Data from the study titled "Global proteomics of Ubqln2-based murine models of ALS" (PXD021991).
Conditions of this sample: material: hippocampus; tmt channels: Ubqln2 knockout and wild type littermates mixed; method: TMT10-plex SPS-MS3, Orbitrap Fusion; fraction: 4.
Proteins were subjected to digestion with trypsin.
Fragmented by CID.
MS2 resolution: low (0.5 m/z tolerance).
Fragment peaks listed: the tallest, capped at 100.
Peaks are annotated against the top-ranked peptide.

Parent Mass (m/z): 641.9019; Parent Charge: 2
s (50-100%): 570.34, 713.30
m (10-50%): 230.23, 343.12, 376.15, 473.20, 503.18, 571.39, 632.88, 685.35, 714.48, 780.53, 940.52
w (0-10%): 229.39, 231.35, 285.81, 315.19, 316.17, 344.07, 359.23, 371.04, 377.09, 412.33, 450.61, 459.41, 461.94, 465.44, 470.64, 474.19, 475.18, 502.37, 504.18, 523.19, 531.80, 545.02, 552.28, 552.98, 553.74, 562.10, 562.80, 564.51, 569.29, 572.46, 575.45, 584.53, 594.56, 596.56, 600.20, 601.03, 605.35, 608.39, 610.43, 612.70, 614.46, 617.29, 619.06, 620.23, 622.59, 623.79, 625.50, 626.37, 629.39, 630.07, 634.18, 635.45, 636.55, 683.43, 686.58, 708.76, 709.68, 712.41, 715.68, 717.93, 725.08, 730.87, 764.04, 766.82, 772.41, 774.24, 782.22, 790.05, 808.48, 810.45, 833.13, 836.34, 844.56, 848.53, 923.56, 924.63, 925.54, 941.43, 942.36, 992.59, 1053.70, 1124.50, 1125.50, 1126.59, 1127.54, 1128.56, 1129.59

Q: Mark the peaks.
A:
mz,ion
376.15,y1 +K[+229.1629]
473.20,y2 +P
570.34,y3 +P
683.43,y4 +I
780.53,y5 +P
940.52,y6 +C[+57.0215]
470.64,y6^2+
343.12,b1 +[+229.1629]-I
503.18,b2 +C[+57.0215]
600.20,b3 +P
713.30,b4 +I
552.28,y3-H2O
315.19,a1
475.18,a2
685.35,a4
632.88,parent-H2O^2+
377.09,y1 M+1
474.19,y2 M+1
504.18,b2 M+1
571.39,y3 M+1
601.03,b3 M+1
714.48,b4 M+1
941.43,y6 M+1

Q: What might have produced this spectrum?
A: [+229.1629]-IC[+57.0215]PIPPK[+229.1629] (0.99)

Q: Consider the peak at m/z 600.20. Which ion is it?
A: The ion b3 accounts for m/z 600.20: the first 3 residues (ICP), charge 1+.

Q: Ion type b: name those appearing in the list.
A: b1, b2, b3 and b4.